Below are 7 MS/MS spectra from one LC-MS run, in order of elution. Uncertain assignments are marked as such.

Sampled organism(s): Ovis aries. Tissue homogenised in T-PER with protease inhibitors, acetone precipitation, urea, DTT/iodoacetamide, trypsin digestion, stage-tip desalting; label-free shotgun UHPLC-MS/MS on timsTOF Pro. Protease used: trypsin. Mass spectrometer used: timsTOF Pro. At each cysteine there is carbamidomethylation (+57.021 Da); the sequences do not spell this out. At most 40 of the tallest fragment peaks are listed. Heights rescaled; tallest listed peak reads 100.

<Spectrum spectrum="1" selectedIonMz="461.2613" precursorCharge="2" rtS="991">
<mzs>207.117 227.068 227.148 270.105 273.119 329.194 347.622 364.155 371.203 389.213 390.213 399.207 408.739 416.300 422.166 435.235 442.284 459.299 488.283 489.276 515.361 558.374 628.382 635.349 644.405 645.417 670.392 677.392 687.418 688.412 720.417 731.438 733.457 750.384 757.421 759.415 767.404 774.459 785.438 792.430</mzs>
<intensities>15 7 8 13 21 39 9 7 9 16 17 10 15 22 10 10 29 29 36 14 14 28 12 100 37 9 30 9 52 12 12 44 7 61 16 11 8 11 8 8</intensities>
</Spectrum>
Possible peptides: {"FSEVLK[+43.0058]R": "85%"}
PTMs: carbamylation on K6; Calculated monoisotopic mass: 920.5080 Da; Share of listed intensity explained: 29%; Bond coverage: 4 of 6; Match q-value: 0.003
What each peak is:
459.299  y3
558.374  y4
687.418  y5
774.459  y6
364.155  b3
329.194  y2-NH3
442.284  y3-NH3
670.392  y5-NH3
757.421  y6-NH3

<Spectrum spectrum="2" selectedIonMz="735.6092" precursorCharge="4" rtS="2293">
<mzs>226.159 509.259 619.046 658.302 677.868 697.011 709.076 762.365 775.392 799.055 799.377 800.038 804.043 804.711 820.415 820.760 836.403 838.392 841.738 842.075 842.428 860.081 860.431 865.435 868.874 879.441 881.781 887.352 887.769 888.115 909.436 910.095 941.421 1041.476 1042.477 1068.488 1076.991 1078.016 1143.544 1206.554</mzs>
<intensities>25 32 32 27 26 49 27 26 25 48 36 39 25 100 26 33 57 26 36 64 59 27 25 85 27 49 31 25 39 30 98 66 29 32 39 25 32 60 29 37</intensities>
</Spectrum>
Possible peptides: {"TLMALGSLAVTKN[+0.9840]DGHYRGDPNWFM[+15.9949]K": "65%", "TLMALGSLAVTKN[+0.9840]DGHYRGDP[+15.9949]NWFMK": "5%"}
Localization is not certain.
What each peak is (top candidate):
838.392  y6
941.421  y15++
1041.476  y17++
1076.991  y18++
804.043  y21+++
841.738  y22+++
865.435  y23+++
868.874  y14-NH3++
1068.488  y18-NH3++
842.075  y22+++ M+1

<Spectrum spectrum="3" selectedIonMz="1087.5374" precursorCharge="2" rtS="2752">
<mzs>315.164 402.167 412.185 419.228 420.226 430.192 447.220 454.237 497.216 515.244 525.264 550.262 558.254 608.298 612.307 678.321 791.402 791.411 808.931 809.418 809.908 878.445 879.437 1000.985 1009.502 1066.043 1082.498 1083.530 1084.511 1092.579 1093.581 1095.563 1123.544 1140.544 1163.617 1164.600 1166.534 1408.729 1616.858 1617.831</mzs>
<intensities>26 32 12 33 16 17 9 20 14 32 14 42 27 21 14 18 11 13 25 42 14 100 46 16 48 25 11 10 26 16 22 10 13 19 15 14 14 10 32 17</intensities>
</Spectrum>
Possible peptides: {"[+43.0058]-LGTDQPLDQATISLQMGTNK": "90%"}
PTMs: carbamylation on the N-terminus; Calculated monoisotopic mass: 2173.0685 Da; Share of listed intensity explained: 54%; Bond coverage: 11 of 19; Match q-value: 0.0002
What each peak is:
419.228  y4
550.262  y5
678.321  y6
791.411  y7
878.445  y8
1092.579  y10
1163.617  y11
1616.858  y15
808.931  y15++
1009.502  y19++
315.164  b3
430.192  b4
558.254  b5
1082.498  b10
1000.985  y19-NH3++
412.185  b4-H2O
1166.534  b11-NH3
402.167  internal GTDQ

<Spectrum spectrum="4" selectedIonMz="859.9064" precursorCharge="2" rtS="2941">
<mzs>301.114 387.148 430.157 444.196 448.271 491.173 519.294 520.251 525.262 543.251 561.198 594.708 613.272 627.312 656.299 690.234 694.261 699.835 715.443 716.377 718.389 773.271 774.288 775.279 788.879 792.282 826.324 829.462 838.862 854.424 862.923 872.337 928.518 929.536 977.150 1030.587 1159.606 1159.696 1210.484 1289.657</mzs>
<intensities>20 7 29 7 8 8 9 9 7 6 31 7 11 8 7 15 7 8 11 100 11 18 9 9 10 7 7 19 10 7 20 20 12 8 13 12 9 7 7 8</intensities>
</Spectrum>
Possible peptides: {"[+43.0058]-GAEEMETVIPVDVMR": "90%"}
PTMs: carbamylation on the N-terminus; Calculated monoisotopic mass: 1717.8015 Da; Share of listed intensity explained: 52%; Bond coverage: 8 of 14; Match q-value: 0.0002
What each peak is:
520.251  y4
716.377  y6
829.462  y7
928.518  y8
1289.657  y11
301.114  b3
430.157  b4
561.198  b5
690.234  b6
773.271  b7-H2O
872.337  b8-H2O

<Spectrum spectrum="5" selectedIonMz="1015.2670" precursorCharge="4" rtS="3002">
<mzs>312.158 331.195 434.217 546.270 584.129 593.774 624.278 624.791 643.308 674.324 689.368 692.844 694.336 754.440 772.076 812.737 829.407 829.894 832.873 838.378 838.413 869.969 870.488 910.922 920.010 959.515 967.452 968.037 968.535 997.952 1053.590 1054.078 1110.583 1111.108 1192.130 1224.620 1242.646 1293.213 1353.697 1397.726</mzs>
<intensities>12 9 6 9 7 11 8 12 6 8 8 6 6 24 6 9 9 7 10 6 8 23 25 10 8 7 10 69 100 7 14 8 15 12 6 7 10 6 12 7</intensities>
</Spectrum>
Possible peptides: no confident match

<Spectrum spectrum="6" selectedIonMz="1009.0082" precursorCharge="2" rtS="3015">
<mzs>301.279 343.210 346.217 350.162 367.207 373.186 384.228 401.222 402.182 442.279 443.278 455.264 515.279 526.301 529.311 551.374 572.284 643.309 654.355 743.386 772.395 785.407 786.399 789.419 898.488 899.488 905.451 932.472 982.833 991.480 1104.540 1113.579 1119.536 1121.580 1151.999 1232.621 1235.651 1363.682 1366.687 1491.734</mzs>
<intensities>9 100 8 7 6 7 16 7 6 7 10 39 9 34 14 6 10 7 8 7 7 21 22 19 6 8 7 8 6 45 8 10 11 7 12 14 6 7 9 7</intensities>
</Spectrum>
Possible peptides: {"[+43.0058]-LVQAAQMLQSDPYSVPAR": "90%"}
PTMs: carbamylation on the N-terminus; Calculated monoisotopic mass: 2016.0099 Da; Share of listed intensity explained: 67%; Bond coverage: 12 of 17; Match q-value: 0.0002
What each peak is:
343.210  y3
442.279  y4
529.311  y5
789.419  y7
991.480  y9
1119.536  y10
1232.621  y11
1363.682  y12
1491.734  y13
384.228  b3
455.264  b4
526.301  b5
654.355  b6
785.407  b7
898.488  b8
1113.579  b10
772.395  y7-NH3
402.182  internal AAQM

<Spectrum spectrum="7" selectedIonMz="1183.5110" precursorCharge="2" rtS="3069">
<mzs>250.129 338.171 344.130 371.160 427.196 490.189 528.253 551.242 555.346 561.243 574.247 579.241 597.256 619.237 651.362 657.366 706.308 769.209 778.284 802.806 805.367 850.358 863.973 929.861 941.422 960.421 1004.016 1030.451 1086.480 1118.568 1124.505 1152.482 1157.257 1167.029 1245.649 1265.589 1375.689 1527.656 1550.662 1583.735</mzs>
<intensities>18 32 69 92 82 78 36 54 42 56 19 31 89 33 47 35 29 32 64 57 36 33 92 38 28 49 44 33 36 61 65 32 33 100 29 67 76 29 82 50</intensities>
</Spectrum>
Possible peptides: {"IYINFCDMNAANVGWN[+0.9840]GSTFA": "55%"}
What each peak is:
338.171  y3
597.256  y6
1124.505  y11
651.362  b5
579.241  y6-H2O